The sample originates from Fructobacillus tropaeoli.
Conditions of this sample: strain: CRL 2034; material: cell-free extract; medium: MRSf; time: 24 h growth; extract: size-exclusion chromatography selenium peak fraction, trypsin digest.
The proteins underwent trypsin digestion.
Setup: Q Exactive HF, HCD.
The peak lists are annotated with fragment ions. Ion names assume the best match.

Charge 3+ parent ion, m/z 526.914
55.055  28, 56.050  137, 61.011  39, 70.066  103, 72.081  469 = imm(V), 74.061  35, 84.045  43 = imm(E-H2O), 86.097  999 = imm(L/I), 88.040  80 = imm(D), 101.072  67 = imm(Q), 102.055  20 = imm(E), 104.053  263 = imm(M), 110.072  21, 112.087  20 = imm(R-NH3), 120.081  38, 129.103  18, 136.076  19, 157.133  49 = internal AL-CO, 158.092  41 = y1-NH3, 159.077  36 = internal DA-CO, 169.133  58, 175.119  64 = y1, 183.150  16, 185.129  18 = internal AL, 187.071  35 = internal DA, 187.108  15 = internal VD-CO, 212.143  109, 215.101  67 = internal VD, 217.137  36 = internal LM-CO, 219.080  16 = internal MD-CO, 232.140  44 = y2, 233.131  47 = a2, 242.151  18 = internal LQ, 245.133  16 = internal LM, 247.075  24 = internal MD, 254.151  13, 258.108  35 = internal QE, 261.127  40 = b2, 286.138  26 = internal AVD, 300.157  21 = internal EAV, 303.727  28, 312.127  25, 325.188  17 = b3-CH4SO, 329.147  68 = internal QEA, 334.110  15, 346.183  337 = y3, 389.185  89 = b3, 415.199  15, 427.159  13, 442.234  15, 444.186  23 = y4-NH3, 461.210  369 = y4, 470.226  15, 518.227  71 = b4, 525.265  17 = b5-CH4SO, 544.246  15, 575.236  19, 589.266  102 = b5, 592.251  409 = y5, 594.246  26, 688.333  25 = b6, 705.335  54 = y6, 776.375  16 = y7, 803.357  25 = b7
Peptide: M(ox)LQEAVDALMDNGR
How sure: almost certain, 99%
Alternatives: -
Elemental formula: C63H107N19O24S2; Intensity explained: 84%; Backbone bonds with an ion: 12 of 13; Source protein: DNA-directed RNA polymerase subunit beta' (rpoC, A0A3F3H2A3); Protein's organism: Fructobacillus tropaeoli